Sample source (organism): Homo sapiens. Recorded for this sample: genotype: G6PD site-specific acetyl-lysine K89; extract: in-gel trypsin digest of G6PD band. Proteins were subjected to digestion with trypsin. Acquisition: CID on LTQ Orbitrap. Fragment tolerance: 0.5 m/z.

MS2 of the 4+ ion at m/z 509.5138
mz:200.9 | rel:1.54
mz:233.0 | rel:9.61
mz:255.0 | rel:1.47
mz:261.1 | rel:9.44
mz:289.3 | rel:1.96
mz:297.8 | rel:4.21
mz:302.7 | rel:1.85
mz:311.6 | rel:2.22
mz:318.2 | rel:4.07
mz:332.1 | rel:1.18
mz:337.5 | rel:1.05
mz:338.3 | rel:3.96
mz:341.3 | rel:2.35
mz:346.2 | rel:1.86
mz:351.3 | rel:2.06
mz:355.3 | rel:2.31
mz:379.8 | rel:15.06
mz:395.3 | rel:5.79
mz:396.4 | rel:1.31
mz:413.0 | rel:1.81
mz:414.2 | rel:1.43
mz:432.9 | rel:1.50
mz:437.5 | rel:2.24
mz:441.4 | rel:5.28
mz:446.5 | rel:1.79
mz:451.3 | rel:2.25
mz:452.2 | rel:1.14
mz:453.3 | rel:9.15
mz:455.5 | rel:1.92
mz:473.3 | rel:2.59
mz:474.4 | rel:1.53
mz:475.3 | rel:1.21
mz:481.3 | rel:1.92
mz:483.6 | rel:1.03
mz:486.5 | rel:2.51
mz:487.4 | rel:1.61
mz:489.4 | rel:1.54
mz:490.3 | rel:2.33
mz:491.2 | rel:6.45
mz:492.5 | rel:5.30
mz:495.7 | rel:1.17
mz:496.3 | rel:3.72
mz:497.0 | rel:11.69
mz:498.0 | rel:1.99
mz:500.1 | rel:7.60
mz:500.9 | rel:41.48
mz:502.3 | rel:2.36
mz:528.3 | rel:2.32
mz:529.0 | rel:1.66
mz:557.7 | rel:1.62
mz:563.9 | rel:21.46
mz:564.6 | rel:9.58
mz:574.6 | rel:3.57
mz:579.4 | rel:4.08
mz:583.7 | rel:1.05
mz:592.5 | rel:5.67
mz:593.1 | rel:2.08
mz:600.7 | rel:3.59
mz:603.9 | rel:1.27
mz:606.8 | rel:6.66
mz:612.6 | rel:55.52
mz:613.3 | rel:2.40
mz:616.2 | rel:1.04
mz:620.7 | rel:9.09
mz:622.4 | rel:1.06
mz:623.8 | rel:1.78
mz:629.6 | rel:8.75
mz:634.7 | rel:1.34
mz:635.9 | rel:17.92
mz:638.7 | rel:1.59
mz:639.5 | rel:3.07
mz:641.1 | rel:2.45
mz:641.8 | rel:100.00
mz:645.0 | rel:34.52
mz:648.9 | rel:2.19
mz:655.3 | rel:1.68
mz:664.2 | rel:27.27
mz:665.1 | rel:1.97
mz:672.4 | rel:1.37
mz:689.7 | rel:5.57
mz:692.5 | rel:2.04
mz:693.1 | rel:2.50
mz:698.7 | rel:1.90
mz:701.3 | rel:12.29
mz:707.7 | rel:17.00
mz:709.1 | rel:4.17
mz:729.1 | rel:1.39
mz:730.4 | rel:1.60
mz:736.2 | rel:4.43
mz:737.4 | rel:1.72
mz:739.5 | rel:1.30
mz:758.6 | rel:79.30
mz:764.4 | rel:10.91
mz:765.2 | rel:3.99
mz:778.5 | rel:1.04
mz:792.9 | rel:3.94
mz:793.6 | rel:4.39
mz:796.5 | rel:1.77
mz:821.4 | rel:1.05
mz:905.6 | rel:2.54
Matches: {"LSNH(+57.02)ISSLFREDQIYR": "55%", "(+57.02)-LSNHISSLFREDQIYR": "15%", "something unlisted": "30%"}
Positional isomers that this scan does not fully resolve.
Fragment assignments (top candidate): 338.3: y(2), 451.3: y(3), 491.2: b(4)-18, 563.9: y(8)^2+, 579.4: y(4), 612.6: y(14)^3+, 620.7: y(9)^2+, 664.2: y(10)^2+, 707.7: y(11)^2+, 792.9: b(13)^2+